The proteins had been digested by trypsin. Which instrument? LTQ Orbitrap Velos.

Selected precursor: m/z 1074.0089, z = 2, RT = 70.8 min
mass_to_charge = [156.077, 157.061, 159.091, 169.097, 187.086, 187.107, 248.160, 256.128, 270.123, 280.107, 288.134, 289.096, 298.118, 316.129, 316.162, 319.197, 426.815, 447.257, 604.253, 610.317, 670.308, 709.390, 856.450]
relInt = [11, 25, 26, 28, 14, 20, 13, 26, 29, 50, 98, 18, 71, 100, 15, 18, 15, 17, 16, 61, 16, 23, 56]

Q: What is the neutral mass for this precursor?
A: Taking the proton mass 1.00728 off the m/z and then multiplying by 2 gives 2146.003 Da.

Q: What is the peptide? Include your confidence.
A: EWVSPAFC(cam)QWFVYQATK (0.99)

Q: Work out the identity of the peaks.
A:
ion	m/z
b2+	316.13
a2+	288.13
b2-H2O+	298.12
y5+	610.32
y7+	856.45
int. PA	169.10
imm W	159.09
int. SPA	256.13
y6+	709.39
int. VS	187.11
y3+	319.20
int. C(cam)Q	289.10
y4+	447.26
b6+	670.31
int. PAFC(cam)Q	604.25
y2+	248.16

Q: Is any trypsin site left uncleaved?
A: No missed cleavages.

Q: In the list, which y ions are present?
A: y2, y3, y4, y5, y6 and y7.